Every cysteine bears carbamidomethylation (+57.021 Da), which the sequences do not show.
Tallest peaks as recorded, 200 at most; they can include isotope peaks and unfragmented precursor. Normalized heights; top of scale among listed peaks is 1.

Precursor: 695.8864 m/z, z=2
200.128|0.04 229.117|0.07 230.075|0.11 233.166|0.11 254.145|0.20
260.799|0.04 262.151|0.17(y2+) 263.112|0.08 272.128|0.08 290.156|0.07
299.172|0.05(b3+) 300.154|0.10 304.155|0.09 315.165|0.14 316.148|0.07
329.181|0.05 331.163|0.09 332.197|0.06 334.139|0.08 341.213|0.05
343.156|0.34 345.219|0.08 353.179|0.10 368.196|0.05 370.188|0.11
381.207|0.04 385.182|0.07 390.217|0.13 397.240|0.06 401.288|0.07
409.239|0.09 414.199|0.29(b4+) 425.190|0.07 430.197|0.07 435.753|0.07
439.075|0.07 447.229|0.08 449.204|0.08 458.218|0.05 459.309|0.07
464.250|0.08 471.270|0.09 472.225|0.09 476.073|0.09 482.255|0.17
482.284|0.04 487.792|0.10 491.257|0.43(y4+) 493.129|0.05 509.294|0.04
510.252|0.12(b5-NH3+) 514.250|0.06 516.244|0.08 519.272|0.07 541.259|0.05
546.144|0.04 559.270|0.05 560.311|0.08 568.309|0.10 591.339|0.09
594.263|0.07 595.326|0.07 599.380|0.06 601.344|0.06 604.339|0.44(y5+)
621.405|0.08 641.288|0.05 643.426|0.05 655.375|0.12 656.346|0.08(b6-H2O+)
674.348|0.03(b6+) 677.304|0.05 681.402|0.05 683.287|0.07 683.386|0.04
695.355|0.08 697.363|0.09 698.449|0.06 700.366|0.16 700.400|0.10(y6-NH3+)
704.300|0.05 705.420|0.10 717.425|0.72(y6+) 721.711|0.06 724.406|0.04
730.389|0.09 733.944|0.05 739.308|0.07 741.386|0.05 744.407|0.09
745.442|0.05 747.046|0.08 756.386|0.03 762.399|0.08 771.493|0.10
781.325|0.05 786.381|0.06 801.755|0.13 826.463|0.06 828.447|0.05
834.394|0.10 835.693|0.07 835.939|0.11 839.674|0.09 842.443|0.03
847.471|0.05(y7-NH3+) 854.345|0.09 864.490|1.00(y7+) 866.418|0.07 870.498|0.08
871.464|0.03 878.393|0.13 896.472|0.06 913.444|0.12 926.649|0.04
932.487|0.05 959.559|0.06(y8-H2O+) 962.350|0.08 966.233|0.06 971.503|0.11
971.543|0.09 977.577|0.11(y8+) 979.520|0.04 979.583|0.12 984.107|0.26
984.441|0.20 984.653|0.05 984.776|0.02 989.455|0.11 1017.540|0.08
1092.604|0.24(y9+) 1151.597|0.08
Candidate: ALNDLFLLTQSR 99%
Modifications: none
Molecular formula: C62H103N17O19
Calculated mass: 1389.7616 Da
Precursor error: -2.4 ppm
Explained intensity: 29%
Cleavages seen: 7 of 11
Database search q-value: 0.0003
Residues whose order the peaks leave open: A1-N3, T9-Q10, S11-R12

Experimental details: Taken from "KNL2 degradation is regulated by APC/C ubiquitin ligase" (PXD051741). The analysed material came from Arabidopsis thaliana. Sample conditions: extract: IgG bead affinity purification, in-gel tryptic digest. Enzymatic digestion was performed using trypsin. Spectra were acquired on maXis.